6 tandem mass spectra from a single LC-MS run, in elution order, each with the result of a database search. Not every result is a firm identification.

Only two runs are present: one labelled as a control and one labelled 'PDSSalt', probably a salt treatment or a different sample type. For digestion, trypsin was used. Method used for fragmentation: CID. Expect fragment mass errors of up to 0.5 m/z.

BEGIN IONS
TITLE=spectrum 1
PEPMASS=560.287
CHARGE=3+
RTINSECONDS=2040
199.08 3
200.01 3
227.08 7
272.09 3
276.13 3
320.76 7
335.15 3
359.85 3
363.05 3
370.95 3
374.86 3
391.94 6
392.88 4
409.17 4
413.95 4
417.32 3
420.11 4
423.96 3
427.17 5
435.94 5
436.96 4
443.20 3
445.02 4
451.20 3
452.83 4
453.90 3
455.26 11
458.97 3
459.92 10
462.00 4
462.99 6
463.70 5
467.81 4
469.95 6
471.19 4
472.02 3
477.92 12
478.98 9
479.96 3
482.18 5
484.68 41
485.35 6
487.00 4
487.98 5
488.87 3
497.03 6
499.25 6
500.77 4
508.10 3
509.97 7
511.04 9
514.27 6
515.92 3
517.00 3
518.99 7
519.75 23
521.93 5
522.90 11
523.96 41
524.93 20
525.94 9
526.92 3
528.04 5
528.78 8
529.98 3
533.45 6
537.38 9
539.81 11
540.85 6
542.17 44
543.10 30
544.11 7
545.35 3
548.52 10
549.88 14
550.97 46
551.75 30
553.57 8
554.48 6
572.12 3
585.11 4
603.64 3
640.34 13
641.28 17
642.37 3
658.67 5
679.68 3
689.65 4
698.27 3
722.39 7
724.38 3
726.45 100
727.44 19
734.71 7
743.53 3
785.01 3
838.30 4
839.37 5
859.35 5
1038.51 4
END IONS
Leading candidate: RYNQFEAQPATVPR isolated at M+2 - very low or RYNQFEAQ(deam)PATVPR isolated at M+1 - very low
A deamidated peptide is hard to tell from a heavier isotope of the unmodified one.
Assigned peaks under the best match: b_7^2+ or y_4-17 (455.26); y_9^2+ (484.68); y_6 (640.34); b_6 (838.30)

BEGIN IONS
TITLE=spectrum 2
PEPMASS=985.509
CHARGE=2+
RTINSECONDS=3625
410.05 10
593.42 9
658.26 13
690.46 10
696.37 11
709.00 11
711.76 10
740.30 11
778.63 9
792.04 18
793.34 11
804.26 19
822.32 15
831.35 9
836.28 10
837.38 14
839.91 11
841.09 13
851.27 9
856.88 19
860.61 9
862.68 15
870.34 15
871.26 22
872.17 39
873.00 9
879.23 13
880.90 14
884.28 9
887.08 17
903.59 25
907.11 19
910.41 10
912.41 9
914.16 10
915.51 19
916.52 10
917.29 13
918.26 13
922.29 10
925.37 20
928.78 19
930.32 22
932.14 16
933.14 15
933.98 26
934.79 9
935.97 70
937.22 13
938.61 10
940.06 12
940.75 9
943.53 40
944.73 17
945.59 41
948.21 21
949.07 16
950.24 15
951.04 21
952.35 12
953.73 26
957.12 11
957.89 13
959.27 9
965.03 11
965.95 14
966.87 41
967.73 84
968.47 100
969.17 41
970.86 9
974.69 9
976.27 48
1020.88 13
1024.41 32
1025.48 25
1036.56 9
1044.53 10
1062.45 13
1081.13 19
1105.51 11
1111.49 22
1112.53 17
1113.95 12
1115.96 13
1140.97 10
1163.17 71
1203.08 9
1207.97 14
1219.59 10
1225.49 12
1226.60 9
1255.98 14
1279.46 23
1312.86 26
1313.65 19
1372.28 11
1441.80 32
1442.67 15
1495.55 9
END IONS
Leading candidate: LISTLESNSGYNTDTLLK isolated at M+1 - high
Assigned peaks: y_6 (690.46); y_16^2+ (872.17); b_9 (945.59); y_8 (967.73); precursor-18^2+ (976.27); y_9 (1024.41); y_9 isotope (1025.48); y_10 (1111.49); y_10 isotope (1112.53); y_12 (1312.86); y_13 (1441.80); y_13 isotope (1442.67)

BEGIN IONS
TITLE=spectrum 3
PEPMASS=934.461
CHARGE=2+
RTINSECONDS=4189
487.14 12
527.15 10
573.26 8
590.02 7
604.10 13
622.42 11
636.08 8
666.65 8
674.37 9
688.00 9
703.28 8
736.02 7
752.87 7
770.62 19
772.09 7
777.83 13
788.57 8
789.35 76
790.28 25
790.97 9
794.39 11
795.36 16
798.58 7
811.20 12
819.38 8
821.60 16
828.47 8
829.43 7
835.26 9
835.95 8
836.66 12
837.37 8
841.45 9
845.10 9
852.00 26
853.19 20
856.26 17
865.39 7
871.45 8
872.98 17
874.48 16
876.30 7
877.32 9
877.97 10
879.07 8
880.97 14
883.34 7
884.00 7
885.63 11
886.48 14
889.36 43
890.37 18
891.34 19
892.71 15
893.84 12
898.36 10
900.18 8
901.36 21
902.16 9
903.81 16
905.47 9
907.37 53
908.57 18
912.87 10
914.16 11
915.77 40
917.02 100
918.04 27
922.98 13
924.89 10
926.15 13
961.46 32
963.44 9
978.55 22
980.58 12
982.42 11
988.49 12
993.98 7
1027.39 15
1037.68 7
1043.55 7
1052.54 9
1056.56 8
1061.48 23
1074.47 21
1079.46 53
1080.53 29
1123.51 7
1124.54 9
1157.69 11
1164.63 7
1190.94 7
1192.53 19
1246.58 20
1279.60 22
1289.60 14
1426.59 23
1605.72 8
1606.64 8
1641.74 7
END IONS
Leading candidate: GHNDVVTAIATPIDNSPF - high
Assigned peaks: y_7 (789.35); y_7 isotope (790.28); b_8 (794.39); b_9-18 (889.36); b_9 (907.37); y_9 (961.46); b_10 (978.55); b_11-18 (1061.48); y_10 (1074.47); b_11 (1079.46); b_11 isotope (1080.53); y_12 (1246.58); b_13 (1289.60); b_16 (1605.72); b_16 isotope (1606.64)

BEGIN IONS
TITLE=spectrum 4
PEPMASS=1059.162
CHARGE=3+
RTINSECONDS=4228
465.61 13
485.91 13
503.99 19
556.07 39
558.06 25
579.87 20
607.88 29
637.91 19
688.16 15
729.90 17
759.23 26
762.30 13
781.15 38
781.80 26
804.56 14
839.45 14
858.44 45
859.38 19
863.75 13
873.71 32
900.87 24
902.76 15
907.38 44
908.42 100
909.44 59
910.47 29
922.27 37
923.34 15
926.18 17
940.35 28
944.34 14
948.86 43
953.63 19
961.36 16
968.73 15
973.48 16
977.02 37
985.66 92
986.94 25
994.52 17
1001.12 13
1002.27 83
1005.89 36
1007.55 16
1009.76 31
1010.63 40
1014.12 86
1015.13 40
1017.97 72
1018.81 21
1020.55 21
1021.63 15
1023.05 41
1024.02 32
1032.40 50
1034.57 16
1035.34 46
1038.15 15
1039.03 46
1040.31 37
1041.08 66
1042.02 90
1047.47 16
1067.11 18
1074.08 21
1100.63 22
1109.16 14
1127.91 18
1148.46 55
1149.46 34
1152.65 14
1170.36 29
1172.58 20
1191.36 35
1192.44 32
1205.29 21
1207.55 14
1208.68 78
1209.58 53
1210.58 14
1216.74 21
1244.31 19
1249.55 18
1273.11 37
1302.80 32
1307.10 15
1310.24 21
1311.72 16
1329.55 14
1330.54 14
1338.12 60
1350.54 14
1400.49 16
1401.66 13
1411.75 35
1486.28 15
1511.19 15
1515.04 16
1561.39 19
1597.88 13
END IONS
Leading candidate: DTHFEEYIIGPDDELADDGLAPDEEKLK isolated at M+1 - high
Assigned peaks: y_11^2+ (607.88); b_6 (759.23); y_7 (858.44); y_7 isotope (859.38); b_7 (922.27); y_18^2+ (985.66); y_26^3+ (986.94); y_19^2+ (1014.12); b_8 (1035.34); b_19^2+ (1067.11); b_9 (1148.46); b_9 isotope (1149.46); b_10 (1205.29); b_22^2+ (1207.55); y_22^2+ (1208.68); y_23^2+ (1273.11); y_12 or b_24^2+ (1329.55); y_24^2+ (1338.12); y_13 (1400.49); y_13 isotope (1401.66)

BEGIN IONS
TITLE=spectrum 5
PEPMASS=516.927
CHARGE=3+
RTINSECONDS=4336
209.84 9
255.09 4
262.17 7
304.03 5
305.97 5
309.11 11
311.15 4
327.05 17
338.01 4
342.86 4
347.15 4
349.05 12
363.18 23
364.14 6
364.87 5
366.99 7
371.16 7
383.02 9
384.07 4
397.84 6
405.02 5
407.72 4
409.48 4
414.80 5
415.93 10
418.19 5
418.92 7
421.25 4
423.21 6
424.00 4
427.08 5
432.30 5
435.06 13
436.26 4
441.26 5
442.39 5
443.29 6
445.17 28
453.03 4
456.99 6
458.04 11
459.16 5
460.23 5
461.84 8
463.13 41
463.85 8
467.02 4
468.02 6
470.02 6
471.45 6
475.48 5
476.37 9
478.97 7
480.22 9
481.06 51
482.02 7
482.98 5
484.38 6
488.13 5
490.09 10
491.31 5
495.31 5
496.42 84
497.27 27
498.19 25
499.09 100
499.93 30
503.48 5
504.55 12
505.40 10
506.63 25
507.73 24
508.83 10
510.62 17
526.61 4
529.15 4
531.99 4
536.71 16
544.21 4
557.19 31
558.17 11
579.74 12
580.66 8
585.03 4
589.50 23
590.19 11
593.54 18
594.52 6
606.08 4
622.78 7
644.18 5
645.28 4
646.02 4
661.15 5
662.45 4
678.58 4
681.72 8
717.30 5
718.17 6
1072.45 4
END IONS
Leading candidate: ADALWC(cam)LGNALTSR isolated at M+1 - high
Assigned peaks: y_2 (262.17); y_3 (363.18); y_3 isotope (364.14); b_4 (371.16); b_7^2+ (415.93); y_4 (476.37); y_9^2+ (496.42); precursor-18^3+ (510.62); b_10^2+ (536.71); b_5 (557.19); b_5 isotope (558.17); y_10^2+ (589.50); b_11^2+ (593.54); b_6 (717.30); b_10 (1072.45)

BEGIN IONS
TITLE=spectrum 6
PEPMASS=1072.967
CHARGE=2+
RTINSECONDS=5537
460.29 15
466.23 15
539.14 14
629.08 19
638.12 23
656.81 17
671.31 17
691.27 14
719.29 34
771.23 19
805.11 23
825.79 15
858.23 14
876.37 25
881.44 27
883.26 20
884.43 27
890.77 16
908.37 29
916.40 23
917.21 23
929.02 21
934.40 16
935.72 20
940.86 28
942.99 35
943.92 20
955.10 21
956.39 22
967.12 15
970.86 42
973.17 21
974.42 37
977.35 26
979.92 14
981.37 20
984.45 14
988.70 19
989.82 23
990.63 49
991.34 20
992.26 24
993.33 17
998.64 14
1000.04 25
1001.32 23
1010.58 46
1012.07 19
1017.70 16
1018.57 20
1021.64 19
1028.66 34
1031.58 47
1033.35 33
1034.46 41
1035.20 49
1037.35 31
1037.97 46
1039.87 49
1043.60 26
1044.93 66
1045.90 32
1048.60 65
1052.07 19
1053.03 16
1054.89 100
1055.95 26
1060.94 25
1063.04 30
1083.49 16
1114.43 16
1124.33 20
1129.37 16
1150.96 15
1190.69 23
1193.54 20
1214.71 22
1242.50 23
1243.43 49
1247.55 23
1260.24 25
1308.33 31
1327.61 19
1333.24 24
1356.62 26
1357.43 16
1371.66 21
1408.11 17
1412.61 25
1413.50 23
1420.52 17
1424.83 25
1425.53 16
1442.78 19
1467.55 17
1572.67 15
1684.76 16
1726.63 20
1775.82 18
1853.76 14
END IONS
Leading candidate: SGLIDDMGIEDMM(ox)MEALEK isolated at M+1 - very low or SGLIDDMGIEDM(ox)MMEALEK isolated at M+1 - very low or SGLIDDMGIEDMMM(ox)EALEK isolated at M+1 - very low
Same sequence; the site is what is uncertain.
Assigned peaks under the best match: y_4 (460.29); b_8-18 (771.23); b_9-18 (884.43); y_8-17 (981.37); y_8 (998.64); b_10 (1031.58); precursor-18^2+ (1063.04); y_10 (1242.50); y_12 (1412.61); y_12 isotope (1413.50); b_15 (1684.76)